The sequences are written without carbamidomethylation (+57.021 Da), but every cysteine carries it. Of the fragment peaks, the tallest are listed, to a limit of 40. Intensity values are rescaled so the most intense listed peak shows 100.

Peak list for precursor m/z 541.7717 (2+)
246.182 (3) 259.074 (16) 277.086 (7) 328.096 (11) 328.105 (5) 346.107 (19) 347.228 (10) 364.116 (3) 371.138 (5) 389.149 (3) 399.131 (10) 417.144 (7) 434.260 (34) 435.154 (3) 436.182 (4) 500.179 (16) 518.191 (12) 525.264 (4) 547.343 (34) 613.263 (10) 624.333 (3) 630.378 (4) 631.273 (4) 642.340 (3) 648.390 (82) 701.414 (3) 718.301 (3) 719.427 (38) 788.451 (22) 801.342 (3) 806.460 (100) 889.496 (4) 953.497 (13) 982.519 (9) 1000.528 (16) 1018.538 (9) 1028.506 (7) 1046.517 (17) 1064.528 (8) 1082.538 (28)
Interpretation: EM(ox)SATLSTVK - almost certain, 99%
Modified residues: oxidation on M2
Calculated monoisotopic mass: 1081.5325 Da
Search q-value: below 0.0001
Protein match: Mucin-associated surface protein (MASP) (Amuc_0866, B2UQG4)
Organism: Akkermansia muciniphila
Order not fixed by the main ion series: V9-K10
Assignments:
246.182	y(2)
347.228	y(3)
434.260	y(4)
547.343	y(5)
648.390	y(6)
719.427	y(7)
806.460	y(8)
953.497	y(9)
277.086	b(2)
364.116	b(3)
435.154	b(4)
630.378	y(6)-H2O
701.414	y(7)-H2O
788.451	y(8)-H2O
889.496	y(9)-CH4SO
259.074	b(2)-H2O
346.107	b(3)-H2O
417.144	b(4)-H2O
518.191	b(5)-H2O
631.273	b(6)-H2O
718.301	b(7)-H2O
1082.538	prec

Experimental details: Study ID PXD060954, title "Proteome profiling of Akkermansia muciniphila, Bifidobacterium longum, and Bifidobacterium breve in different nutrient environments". The origin of the sample is Akkermansia muciniphila ATCC BAA-835. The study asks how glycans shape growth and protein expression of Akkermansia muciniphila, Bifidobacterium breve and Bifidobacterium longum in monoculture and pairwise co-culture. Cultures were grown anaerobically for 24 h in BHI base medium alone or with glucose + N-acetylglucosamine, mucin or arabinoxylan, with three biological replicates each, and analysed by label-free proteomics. Recorded for this sample: strain: ATCC BAA-835; treatment: monoculture; medium: BHI base medium; material: cell pellet; time: 24 h. Protein cleavage by trypsin. Data acquired on timsTOF Pro.